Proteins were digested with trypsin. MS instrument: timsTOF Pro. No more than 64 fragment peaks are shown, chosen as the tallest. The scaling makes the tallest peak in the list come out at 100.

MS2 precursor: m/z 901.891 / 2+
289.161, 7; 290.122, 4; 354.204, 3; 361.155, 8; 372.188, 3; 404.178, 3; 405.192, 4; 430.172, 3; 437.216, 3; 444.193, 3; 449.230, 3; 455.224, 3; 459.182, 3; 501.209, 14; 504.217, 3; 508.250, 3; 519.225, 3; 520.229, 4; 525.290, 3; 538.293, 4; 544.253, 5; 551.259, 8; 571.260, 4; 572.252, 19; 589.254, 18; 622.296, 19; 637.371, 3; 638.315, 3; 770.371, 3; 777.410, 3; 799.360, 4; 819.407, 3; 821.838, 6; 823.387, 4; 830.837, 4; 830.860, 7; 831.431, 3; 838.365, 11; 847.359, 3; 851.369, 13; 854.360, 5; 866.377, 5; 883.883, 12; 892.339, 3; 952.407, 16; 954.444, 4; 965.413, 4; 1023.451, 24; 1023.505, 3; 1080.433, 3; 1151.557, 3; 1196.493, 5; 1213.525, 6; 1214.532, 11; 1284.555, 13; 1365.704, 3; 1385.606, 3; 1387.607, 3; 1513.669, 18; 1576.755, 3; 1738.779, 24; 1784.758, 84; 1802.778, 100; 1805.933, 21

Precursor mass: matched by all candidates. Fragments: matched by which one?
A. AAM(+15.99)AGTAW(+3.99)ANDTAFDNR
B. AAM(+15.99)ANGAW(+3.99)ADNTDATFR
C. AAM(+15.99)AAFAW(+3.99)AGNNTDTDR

Which one? A, AAM(+15.99)AGTAW(+3.99)ANDTAFDNR.

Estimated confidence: 0.90
Peaks accounted for:
- 289.161: y2
- 551.259: y4
- 622.296: y5
- 838.365: y7
- 952.407: y8
- 1023.451: y9
- 1213.525: y10
- 1284.555: y11
- 1385.606: y12
- 1513.669: y14
- 830.860: y15++
- 866.377: y16++
- 290.122: b3
- 361.155: b4
- 519.225: b6
- 851.369: b9
- 965.413: b10
- 1080.433: b11
- 1196.493: y10-NH3
- 821.838: y15-H2O++
- 455.224: b6-CH4SO
- 501.209: b6-H2O
- 572.252: b7-H2O
- 1802.778: prec